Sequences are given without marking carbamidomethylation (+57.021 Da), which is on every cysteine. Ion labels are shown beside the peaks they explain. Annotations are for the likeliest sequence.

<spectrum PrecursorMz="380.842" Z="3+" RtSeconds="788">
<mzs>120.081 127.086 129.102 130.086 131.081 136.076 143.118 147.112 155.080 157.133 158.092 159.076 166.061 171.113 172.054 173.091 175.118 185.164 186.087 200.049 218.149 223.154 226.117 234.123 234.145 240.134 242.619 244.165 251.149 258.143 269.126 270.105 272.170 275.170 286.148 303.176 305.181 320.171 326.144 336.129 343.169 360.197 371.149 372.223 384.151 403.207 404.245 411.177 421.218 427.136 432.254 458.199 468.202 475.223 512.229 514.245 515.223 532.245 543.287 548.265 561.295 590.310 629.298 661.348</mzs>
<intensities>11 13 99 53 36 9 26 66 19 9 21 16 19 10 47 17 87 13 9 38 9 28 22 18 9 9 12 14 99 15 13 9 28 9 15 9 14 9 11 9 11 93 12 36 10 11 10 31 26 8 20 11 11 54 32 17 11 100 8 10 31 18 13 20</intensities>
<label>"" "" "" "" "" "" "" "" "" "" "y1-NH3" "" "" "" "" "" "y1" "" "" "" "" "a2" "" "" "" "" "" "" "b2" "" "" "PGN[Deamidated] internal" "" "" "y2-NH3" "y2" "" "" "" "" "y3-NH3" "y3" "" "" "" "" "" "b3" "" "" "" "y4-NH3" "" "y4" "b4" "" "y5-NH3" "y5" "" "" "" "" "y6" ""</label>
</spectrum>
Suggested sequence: LHCTPGN[Deamidated]GQR
Confidence in the match: 99%
Next best: -
Calculated mass: 1139.5142 Da
Share of listed intensity explained: 39%
Bond coverage: 8 of 9
Observed mass: 1139.504 Da
Order taken from the database: L1-H2

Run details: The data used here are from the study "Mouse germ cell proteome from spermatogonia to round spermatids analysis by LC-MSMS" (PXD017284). The sample under study is from Mus musculus. Digestion protease: trypsin. Fragmentation was carried out by HCD, with Q Exactive HF as the instrument.